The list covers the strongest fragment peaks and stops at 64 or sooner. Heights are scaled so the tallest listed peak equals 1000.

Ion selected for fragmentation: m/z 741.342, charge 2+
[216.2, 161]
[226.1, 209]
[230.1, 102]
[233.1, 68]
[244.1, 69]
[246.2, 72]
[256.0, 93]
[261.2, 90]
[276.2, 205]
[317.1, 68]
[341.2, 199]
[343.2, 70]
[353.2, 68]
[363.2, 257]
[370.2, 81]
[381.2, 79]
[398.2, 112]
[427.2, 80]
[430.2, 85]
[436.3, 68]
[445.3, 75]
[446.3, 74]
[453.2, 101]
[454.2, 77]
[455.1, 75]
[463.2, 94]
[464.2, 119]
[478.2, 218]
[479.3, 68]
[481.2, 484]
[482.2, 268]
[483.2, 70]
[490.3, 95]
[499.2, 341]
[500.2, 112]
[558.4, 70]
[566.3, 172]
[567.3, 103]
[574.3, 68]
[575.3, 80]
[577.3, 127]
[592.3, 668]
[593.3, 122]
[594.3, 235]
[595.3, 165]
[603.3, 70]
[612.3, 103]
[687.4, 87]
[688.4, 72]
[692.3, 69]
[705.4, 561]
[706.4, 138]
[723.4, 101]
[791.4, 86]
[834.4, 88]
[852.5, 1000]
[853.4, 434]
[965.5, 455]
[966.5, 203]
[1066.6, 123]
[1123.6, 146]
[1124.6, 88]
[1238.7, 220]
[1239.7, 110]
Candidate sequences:
1. ENDGTIFINDSKE	firm
Formula: C62H96N16O26; Matched intensity: 63%; Residues the ladder does not order: E1-N2, K12-E13
Identified fragments: y7 = 852.5 | y5 = 592.3 | y6 = 705.4 | y8 = 965.5 | y7 M+1 = 853.4 | b5-18 = 499.2 | y3 = 363.2 | y11 = 1238.7 | y4 = 478.2 | b2-18 = 226.1 | y2 = 276.2 | y8 M+1 = 966.5 | b3-18 = 341.2 | a2 = 216.2 | y10 = 1123.6 | y6 M+1 = 706.4 | y9 = 1066.6 | y5 M+1 = 593.3 | b4-18 = 398.2 | y11 M+1 = 1239.7 | b6-18 = 612.3 | y10 M+1 = 1124.6 | y7-18 = 834.4 | y6-18 = 687.4 | y5-17 = 575.3 | b2 = 244.1 | y5-18 = 574.3 | y6(2+) = 353.2 | y4 M+1 = 479.3

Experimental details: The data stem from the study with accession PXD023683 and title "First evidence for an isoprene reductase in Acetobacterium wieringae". An anaerobic enrichment culture dominated by Acetobacterium wieringae (with a minor Comamonas sp.) was grown on H2/bicarbonate with or without isoprene to find proteins involved in isoprene reduction to methylbutene. Label-free comparative metaproteomics of replicate cultures from both conditions was combined with metagenome-assembled genomes. Experimental condition: organism: enrichment culture (Acetobacterium wieringae and Comamonas sp.); material: cells; medium: H2/bicarbonate minimal medium; treatment: isoprene; time: 10 days. Digestion of the proteins employed trypsin. Spectra were acquired by HCD fragmentation; the instrument was Orbitrap Fusion Lumos. Expect fragment mass errors of up to 0.5 m/z.